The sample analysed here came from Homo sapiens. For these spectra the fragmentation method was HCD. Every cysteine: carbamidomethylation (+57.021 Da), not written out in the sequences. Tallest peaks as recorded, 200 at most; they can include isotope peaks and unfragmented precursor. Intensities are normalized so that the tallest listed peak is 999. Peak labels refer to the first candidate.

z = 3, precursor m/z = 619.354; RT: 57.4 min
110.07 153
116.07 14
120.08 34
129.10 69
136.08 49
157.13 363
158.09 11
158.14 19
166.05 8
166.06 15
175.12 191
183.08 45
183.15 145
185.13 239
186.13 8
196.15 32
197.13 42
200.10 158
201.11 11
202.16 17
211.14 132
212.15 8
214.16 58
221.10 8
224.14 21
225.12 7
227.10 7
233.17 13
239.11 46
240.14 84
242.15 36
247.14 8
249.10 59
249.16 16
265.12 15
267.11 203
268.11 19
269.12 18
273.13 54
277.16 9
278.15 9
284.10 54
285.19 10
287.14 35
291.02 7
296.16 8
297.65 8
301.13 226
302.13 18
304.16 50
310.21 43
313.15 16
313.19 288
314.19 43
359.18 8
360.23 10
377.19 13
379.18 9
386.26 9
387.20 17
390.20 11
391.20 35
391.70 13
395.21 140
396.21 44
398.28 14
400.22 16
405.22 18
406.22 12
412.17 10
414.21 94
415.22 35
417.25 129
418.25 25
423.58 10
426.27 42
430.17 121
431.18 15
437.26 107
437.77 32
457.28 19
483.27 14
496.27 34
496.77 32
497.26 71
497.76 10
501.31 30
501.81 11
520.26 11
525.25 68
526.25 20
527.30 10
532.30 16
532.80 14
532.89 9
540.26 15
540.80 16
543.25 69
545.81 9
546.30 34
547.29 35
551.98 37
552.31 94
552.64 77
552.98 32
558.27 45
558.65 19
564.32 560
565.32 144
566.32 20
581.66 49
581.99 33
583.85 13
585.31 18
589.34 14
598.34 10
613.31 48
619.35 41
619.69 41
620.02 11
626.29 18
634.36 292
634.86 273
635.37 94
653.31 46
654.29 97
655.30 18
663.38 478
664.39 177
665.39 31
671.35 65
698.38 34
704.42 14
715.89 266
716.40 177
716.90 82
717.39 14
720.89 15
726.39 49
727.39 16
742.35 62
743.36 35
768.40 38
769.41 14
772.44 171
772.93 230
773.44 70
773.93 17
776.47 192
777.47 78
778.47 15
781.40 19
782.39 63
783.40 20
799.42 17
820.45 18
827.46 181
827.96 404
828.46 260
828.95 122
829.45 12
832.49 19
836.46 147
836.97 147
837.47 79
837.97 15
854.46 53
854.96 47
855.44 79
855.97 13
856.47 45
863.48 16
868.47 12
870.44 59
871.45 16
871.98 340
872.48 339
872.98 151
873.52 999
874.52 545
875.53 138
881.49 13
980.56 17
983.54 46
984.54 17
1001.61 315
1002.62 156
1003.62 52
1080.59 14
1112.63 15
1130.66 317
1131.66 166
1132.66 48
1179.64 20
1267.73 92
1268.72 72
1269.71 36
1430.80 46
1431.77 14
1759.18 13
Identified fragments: y1 at 175.12, y2 at 304.16, y3 at 417.25, y4 at 564.32, y5 at 663.38, y6 at 776.47, y7 at 873.52, y7^2+ at 437.26, y8 at 1001.61, y8^2+ at 501.31, y9 at 1130.66, y10 at 1267.73, y10^2+ at 634.36, y11^2+ at 715.89, y12^2+ at 772.44, y13^2+ at 836.46, y14^2+ at 871.98, y14^3+ at 581.66, b2 at 185.13, b3 at 313.19, b4 at 426.27, b5 at 589.34, b6 at 726.39, b7 at 855.44, b8 at 983.54, b9 at 1080.59, b9^2+ at 540.80, y1-17 at 158.09, y2-17 at 287.14, y3-17 at 400.22, y4-18 at 546.30, y4-17 at 547.29, y13-18^2+ at 827.46, y13-17^2+ at 827.96, y14-17^2+ at 863.48, b3-17 at 296.16, b8-18^2+ at 483.27, a2 at 157.13, a3 at 285.19, a4 at 398.28, parent^3+ at 619.35, int PL-28 at 183.15, int AQ at 200.10, int PL at 211.14, int QL-28 at 214.16, int HE-28 at 239.11, int QL at 242.15, int VF at 247.14, int HE-18 at 249.10, int LY-28 at 249.16, int HE at 267.11, int YH-28 at 273.13, int LY at 277.16, int YH at 301.13, int PLV at 310.21, int LVF at 360.23, int HEK-18 at 377.19, int FLE at 390.20, int HEK at 395.21, int QLY at 405.22, int LYH at 414.21, int YHE at 430.17, int PLVF at 457.28, int LYHE at 543.25, int YHEK at 558.27, immonium H at 110.07, immonium F at 120.08, immonium Y at 136.08, a2 M+1 at 158.14, b2 M+1 at 186.13, int AQ M+1 at 201.11, int PL M+1 at 212.15, int HE M+1 at 268.11, int YH M+1 at 302.13, b3 M+1 at 314.19, int HEK M+1 at 396.21, int LYH M+1 at 415.22, int YHE M+1 at 431.18, y7^2+ M+1 at 437.77, y4 M+1 at 565.32, y4 M+2 at 566.32, y14^3+ M+1 at 581.99, parent^3+ M+1 at 619.69, parent^3+ M+2 at 620.02, y10^2+ M+1 at 634.86, y10^2+ M+2 at 635.37, y5 M+1 at 664.39, y5 M+2 at 665.39, y11^2+ M+1 at 716.40, y11^2+ M+2 at 716.90, y11^2+ M+3 at 717.39, b6 M+1 at 727.39, y12^2+ M+1 at 772.93, y12^2+ M+2 at 773.44, y6 M+1 at 777.47, y6 M+2 at 778.47, y13-17^2+ M+1 at 828.46, y13-17^2+ M+2 at 828.95, y13-17^2+ M+3 at 829.45, y13^2+ M+1 at 836.97, y13^2+ M+2 at 837.47, y13^2+ M+3 at 837.97, y14^2+ M+1 at 872.48, y14^2+ M+2 at 872.98, y7 M+1 at 874.52, y7 M+2 at 875.53, b8 M+1 at 984.54, y8 M+1 at 1002.62, y8 M+2 at 1003.62, y9 M+1 at 1131.66, y9 M+2 at 1132.66, y10 M+1 at 1268.72
ID: LAQLYHEKPLVFLER
Match confidence: 99%
Modifications: none
Molecular formula: C88H138N22O22
Bond coverage: 14 of 14
Protein's organism: Homo sapiens
Order taken from the database: none